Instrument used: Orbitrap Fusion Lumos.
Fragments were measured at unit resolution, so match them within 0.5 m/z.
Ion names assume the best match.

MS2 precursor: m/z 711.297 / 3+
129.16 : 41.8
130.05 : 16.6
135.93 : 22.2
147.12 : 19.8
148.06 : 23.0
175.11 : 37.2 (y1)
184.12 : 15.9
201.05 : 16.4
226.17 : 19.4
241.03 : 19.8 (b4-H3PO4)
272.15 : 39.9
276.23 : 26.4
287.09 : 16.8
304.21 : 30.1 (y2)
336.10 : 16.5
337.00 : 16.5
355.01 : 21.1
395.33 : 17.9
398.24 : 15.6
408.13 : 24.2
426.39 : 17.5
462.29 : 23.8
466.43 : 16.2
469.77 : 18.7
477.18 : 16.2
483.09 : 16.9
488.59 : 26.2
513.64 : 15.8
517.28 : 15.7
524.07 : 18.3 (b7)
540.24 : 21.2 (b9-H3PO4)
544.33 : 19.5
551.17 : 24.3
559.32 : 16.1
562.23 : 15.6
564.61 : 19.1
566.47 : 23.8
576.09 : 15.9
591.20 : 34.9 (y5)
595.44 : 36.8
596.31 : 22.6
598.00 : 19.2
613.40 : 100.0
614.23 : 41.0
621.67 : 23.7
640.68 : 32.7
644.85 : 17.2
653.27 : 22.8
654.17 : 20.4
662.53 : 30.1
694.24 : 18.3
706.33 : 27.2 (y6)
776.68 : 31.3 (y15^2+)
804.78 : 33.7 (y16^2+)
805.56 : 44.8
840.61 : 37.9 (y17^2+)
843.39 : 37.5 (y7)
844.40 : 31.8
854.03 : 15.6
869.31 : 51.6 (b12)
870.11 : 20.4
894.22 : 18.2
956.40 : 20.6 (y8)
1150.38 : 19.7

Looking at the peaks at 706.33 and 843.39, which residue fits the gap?
The separation is 137.06, consistent with histidine (H) at residue mass 137.06.

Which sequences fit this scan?
GGGS[Phospho]GGAGGGSSLGHLHDSAEER (probable, 95%)

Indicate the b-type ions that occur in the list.
b7 and b12.

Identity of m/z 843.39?
The ion y7 accounts for m/z 843.39: the last 7 residues (HDSAEER), charge 1+.

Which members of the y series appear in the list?
y1, y2, y5, y6, y7, y8, y15, y16 and y17.

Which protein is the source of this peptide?
Potassium/sodium hyperpolarization-activated cyclic nucleotide-gated channel 4 (Hcn4, O70507), residues 107 to 129.